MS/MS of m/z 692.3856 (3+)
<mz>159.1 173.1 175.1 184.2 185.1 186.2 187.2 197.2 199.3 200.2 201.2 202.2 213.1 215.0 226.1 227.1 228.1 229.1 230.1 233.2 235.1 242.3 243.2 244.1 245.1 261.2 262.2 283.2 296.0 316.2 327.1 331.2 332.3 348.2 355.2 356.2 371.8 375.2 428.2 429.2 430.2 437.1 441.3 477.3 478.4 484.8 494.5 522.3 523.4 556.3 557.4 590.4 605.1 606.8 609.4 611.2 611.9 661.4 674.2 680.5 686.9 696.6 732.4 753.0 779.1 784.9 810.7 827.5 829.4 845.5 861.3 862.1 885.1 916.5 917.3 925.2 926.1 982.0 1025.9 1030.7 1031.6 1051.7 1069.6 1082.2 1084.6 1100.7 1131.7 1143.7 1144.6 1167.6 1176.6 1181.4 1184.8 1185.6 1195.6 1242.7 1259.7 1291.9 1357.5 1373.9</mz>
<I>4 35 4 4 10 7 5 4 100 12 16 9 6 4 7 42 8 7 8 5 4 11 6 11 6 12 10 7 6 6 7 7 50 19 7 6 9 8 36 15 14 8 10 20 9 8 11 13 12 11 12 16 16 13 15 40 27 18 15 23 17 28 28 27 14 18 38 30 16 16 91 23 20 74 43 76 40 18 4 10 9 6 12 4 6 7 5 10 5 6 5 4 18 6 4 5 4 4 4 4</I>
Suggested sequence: IIQTDLTM(ox)LK(cam)LAALESNK - 0.90
Mods: oxidation on M8 and carbamidomethylation on K10
Theoretical neutral mass: 2074.1344 Da
Intensity explained: 39%
Protein: Serine/threonine-protein kinase tousled-like 1 (TLK1, Q9UKI8)
Protein positions: 211-228
Measured neutral mass: 2074.135 Da
Assigned peaks: a2 = 199.3 | y15^2 = 861.3 | y16^2 = 925.2 | b2 = 227.1 | y14^2 = 810.7 | y8-H2O = 827.5 | y12^2 = 696.6 | y7 = 732.4 | y13^2 = 753.0 | y4 = 477.3 | y3 = 348.2 | y17^2 = 982.0 | y6 = 661.4 | y8 = 845.5 | y5 = 590.4 | y2 = 261.2 | y2-NH3 = 244.1 | y10 = 1143.7 | y9 = 1030.7 | y4 13C = 478.4 | b3 = 355.2 | y10 13C = 1144.6

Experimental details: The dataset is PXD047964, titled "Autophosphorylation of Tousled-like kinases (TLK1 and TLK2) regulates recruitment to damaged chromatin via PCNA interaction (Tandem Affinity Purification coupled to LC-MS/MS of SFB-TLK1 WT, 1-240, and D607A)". Taxon: Homo sapiens. Experimental condition: strain: HEK293T; material: cells; treatment: tandem affinity purification with SFB-TLK1 bait; extract: streptavidin and S-protein affinity purified complexes. The protease here was trypsin. MS instrument: Orbitrap Fusion Lumos. Low-resolution MS/MS; allow 0.5 m/z on fragment masses.